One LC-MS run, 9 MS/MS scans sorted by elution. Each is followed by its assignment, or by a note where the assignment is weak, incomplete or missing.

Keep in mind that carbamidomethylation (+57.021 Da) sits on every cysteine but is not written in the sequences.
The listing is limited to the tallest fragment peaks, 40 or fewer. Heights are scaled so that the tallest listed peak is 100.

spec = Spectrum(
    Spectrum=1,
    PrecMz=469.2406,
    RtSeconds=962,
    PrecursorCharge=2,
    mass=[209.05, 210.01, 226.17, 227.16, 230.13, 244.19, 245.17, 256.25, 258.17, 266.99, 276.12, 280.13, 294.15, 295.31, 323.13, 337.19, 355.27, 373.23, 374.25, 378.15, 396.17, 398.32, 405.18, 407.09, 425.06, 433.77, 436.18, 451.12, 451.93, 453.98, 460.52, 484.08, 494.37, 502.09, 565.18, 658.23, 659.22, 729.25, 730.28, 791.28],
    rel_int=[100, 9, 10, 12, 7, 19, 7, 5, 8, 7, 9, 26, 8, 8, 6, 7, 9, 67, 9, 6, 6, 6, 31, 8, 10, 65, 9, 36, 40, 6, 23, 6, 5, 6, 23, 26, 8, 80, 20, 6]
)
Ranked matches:
1. AHAGVEPEK (confident)
Theoretical neutral mass: 936.4665 Da; Taxon: Bacillus subtilis; Specificity: one end was not made by the enzyme
Annotated peaks:
209.05 b2
258.17 y2-H2O
276.12 y2
280.13 b3
337.19 b4
373.23 y3
374.25 y3 isotope
396.17 b8^2+
433.77 y8^2+
436.18 b5
460.52 prec-H2O^2+
502.09 y4
565.18 b6
658.23 y6
659.22 y6 isotope
729.25 y7
730.28 y7 isotope
791.28 b8

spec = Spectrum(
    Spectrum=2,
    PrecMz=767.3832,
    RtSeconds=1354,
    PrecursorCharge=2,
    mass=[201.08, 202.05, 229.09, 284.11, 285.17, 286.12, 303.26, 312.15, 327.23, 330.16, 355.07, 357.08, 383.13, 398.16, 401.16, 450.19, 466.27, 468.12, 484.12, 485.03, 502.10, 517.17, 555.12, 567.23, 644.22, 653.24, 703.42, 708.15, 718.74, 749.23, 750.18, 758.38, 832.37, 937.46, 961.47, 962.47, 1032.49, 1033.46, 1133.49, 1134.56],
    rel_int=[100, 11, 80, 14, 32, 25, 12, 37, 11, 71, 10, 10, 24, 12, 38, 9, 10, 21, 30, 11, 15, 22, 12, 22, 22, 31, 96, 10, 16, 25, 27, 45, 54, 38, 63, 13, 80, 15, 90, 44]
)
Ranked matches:
1. PMTATAEEGETLKR (confident)
Theoretical neutral mass: 1532.7505 Da; Taxon: Bacillus subtilis
Annotated peaks:
201.08 a2
229.09 b2
285.17 y2-H2O
303.26 y2
312.15 b3-H2O
330.16 b3
383.13 b4-H2O
398.16 y3-H2O
401.16 b4
484.12 b5-H2O
485.03 b5-H2O isotope
502.10 b5
517.17 y4 or y9^2+
555.12 b6-H2O
567.23 y10^2+
653.24 y12^2+
703.42 y6
718.74 y13^2+
758.38 prec-H2O^2+
832.37 y7
961.47 y8
962.47 y8 isotope
1032.49 y9
1033.46 y9 isotope
1133.49 y10
1134.56 y10 isotope

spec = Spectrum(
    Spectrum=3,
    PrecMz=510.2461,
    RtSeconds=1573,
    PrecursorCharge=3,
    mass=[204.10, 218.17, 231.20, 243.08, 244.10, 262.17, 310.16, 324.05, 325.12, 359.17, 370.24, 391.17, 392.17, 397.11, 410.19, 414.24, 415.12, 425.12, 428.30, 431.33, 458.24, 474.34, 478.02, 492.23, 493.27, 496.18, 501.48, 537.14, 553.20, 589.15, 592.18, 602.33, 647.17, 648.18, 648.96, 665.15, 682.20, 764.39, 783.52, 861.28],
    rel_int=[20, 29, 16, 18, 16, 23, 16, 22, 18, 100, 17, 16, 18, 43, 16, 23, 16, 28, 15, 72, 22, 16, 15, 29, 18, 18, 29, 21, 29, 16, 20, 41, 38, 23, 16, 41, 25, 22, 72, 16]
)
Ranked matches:
1. LFTSES[Dehydrated]VTEGHPDK (unlikely)
2. LFT[Dehydrated]SESVTEGHPDK (unlikely)
3. LFTSE[Dehydrated]SVTEGHPDK (unlikely)
4. LFTS[Dehydrated]ESVTEGHPDK (unlikely)
Too few site-determining ions to place the modification firmly.
Annotated peaks (first sequence):
243.08 b2-H2O
262.17 y2
359.17 y3
392.17 y7^2+
496.18 y4
553.20 y5
647.17 b6
682.20 y6
783.52 y7

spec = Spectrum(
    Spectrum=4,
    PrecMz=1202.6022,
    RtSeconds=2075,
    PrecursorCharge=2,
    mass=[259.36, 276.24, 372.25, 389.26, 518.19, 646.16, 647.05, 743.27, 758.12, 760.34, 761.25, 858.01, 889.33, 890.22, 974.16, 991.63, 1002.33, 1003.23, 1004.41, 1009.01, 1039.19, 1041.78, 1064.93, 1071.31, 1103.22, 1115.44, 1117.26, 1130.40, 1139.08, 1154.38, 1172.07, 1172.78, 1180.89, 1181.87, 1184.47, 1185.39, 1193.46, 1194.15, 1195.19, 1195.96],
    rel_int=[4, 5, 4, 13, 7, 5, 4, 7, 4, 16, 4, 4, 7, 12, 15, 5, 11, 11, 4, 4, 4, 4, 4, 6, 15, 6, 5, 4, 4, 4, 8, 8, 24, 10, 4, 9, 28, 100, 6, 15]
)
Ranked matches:
1. KAAGEMTAEQLRDIENQEITR at M+1 (probable)
2. KAAGEMTAEQLRDIEN[Deamidated]QEITR (unlikely)
Either deamidation, or the instrument picked a heavier isotope.
Theoretical neutral mass: 2402.1860 Da; Taxon: Bacillus subtilis
Annotated peaks (first sequence):
276.24 y2
372.25 y3-NH3
389.26 y3
518.19 y4
646.16 y5
760.34 y6 or b8
858.01 y14^2+
974.16 y16^2+
1002.33 y8
1130.40 b11

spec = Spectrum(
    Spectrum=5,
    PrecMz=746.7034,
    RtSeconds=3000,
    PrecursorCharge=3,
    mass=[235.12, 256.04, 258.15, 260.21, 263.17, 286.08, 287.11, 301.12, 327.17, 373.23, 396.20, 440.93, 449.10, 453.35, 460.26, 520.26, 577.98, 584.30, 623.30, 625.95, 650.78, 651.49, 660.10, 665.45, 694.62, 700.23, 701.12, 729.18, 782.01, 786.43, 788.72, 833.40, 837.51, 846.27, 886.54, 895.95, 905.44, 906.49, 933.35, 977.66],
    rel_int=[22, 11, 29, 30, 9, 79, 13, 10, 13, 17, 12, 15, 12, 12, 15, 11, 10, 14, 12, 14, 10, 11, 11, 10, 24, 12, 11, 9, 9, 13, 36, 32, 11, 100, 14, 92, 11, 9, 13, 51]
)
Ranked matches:
1. DGLYVN[Deamidated]GMHHDLVYYSLLK (likely)
Annotated peaks:
258.15 a3
260.21 y2
286.08 b3
373.23 y3
449.10 b4
460.26 y4
623.30 y5
625.95 y10^2+
694.62 y11^2+
786.43 y6
788.72 y13^2+
846.27 y14^2+
886.54 y15-H2O^2+
895.95 y15^2+
933.35 b16^2+

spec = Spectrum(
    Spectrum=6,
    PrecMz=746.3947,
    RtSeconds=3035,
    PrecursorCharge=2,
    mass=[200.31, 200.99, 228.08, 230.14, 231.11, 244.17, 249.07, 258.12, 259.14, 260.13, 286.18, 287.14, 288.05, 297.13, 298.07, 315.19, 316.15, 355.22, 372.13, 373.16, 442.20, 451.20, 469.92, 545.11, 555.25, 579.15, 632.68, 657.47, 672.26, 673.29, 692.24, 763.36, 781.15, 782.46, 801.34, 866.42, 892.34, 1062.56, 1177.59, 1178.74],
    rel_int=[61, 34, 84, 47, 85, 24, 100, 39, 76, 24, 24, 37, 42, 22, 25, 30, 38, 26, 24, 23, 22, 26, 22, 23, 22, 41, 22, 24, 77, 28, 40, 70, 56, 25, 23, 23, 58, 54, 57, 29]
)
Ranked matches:
1. NISN[Deamidated]GLEAIQYLR (possible)
Annotated peaks:
200.31 a2
228.08 b2
287.14 a3
288.05 y2
297.13 b3-H2O
298.07 b3-NH3
315.19 b3
451.20 y3
469.92 b5-NH3
579.15 y4
632.68 y11^2+
692.24 y5
763.36 y6
782.46 b8-H2O
892.34 y7
1062.56 y9
1177.59 y10
1178.74 y10 isotope

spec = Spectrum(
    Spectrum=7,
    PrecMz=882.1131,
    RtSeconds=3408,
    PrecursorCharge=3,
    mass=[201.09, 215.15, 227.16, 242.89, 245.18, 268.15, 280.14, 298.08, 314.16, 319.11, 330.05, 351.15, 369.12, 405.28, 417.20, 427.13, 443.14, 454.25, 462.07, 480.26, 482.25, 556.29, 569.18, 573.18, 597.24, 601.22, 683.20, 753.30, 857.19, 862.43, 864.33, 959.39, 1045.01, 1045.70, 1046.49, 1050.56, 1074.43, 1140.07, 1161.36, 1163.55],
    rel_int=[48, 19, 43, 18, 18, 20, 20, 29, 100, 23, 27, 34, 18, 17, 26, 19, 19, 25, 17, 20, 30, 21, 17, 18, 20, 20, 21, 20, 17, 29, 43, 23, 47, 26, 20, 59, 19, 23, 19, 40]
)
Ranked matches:
1. SIIIEPGITLN[Deamidated]EMASDIYNHIDGK (likely)
Annotated peaks:
201.09 b2
314.16 b3
319.11 y3
427.13 b4
480.26 y8^2+
556.29 b5
569.18 y5
683.20 y6
959.39 y8
1045.01 y19^2+
1074.43 y9
1163.55 b21^2+

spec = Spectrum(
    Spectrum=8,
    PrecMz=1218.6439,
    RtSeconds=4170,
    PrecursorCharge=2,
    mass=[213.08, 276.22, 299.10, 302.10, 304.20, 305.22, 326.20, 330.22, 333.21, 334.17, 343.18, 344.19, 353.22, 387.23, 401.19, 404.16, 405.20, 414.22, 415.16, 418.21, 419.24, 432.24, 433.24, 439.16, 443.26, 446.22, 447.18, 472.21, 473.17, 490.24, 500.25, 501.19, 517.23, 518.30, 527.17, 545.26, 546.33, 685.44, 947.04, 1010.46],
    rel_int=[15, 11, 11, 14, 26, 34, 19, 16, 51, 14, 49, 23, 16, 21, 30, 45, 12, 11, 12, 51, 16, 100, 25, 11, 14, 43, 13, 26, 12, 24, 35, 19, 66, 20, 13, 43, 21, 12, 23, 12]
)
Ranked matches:
1. IGAGFVPDILNTEVYDEIFPVK (probable)
Theoretical neutral mass: 2435.2624 Da; Taxon: Bacillus subtilis; Specificity: one end was not made by the enzyme
Annotated peaks:
299.10 b4
326.20 y3-NH3
343.18 y3
418.21 a5
446.22 b5
447.18 b5 isotope
472.21 y4-H2O
490.24 y4
517.23 a6
527.17 b6-H2O
545.26 b6
546.33 b6 isotope
1010.46 y8

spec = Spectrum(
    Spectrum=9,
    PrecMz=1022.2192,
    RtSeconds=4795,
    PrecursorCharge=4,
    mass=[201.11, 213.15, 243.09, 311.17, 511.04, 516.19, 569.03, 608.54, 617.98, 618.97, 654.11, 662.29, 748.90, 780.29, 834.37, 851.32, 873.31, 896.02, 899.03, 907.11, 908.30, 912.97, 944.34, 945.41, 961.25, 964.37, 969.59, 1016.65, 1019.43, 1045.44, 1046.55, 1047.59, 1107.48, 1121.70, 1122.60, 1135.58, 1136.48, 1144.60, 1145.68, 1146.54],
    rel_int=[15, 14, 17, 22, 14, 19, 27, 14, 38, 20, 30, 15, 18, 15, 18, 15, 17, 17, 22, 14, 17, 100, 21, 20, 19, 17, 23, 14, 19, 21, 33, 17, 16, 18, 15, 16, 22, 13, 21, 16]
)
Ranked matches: unassigned

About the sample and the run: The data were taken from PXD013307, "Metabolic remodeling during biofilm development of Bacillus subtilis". The sample was sourced from Bacillus subtilis subsp. subtilis NCIB 3610 = ATCC 6051 = DSM 10. Recorded for this sample: strain: NCIB 3610; material: pellicle biofilm cells; time: 28 h. enzyme=trypsin. Fragmentation type: HCD. The fragment scans are low resolution (about ±0.5 m/z).